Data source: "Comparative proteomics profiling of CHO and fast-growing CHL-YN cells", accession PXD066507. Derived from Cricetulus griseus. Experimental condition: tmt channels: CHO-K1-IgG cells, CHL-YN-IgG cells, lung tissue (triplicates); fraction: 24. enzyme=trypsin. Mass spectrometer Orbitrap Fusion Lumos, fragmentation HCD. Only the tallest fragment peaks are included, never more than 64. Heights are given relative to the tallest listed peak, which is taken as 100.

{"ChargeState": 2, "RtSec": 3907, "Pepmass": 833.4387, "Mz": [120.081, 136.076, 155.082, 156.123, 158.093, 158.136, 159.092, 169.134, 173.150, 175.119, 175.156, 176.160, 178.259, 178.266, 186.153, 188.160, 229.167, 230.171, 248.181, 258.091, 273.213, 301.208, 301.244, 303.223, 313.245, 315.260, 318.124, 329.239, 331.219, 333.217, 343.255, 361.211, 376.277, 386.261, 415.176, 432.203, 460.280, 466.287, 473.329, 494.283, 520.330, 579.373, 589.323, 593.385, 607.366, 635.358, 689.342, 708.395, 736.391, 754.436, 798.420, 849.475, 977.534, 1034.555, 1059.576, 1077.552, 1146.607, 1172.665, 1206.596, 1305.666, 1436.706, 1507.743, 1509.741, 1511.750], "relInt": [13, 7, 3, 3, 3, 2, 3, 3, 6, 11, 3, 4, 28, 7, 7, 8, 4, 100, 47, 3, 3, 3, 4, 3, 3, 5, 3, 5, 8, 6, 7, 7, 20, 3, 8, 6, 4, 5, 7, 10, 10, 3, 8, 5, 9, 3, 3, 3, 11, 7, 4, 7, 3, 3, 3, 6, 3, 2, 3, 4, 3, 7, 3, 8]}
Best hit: [+229.1629]-MVEFLQGTVPC[+57.0215]R
Certainty: 0.99
Alternative assignments: none close
Modifications: a TMT 6/10/11-plex tag on the N-terminus and carbamidomethylation on C11
Chemical formula: C70[13C]4H121N18[15N]O20S2
Monoisotopic mass: 1664.8581 Da
Precursor mass error: +2.8 ppm
Neutral mass: 1664.863 Da
Order not shown by the fragments: T8-V9, P10-C11
Peak annotations: 120.081 [Imm-F]; 158.093 [y1-NH3]; 175.119 [y1]; 230.171 [intact tag]; 318.124 [y2-NH3]; 333.217 [a1]; 361.211 [b1]; 415.176 [y3-NH3]; 432.203 [y3]; 460.280 [b2]; 589.323 [b3]; 689.342 [y6]; 708.395 [a4]; 736.391 [b4]; 849.475 [b5]; 977.534 [b6]; 1034.555 [b7]; 1077.552 [y9]; 1206.596 [y10]; 1305.666 [y11]